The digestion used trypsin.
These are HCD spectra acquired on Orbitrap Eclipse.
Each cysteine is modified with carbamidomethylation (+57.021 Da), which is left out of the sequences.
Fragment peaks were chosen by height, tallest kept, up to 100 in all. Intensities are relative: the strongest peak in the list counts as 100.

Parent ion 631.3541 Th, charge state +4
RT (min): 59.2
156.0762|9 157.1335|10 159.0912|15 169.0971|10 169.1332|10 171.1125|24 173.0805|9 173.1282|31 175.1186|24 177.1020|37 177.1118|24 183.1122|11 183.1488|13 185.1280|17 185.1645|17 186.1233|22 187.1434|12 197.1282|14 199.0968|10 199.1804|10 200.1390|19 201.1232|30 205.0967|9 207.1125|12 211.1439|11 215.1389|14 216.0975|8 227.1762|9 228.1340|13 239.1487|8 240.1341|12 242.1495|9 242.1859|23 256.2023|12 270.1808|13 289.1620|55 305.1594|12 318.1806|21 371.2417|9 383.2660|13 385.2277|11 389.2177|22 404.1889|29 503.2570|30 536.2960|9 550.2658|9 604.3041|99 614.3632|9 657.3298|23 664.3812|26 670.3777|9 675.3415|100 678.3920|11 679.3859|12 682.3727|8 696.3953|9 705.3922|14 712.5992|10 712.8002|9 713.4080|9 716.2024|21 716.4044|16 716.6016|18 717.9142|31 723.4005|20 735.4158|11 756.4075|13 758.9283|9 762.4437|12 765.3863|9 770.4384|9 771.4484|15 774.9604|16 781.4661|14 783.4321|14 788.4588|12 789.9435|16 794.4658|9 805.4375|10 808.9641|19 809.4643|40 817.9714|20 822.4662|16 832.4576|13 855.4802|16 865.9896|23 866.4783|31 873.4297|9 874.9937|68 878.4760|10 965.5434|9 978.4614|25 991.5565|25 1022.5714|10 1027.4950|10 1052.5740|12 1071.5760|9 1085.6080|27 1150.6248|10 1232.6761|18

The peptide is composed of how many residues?
Peptide length = 23 residues.

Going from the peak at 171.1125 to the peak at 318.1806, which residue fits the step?
Subtraction gives 147.0681, which matches the residue mass of phenylalanine (F) (147.0684).

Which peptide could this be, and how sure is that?
AVFAKFPSLRVFALSNVATVDNR
How sure: 0.99
Other candidates: none

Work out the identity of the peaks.
675.34 y_6 | 604.30 y_5 | 874.99 b_16²⁺ | 289.16 y_2 | 809.46 b_15-NH3²⁺ | 866.48 b_16-NH3²⁺ | 717.91 b_13²⁺ | 503.26 y_4 | 404.19 y_3 | 664.38 b_6 | 171.11 b_2 | 175.12 y_1 | 865.99 b_16-H2O²⁺ | 657.33 y_6-H2O | 389.22 b_4 | 318.18 b_3 | 817.97 b_15²⁺ | 808.96 b_15-H2O²⁺ | 783.43 b_22³⁺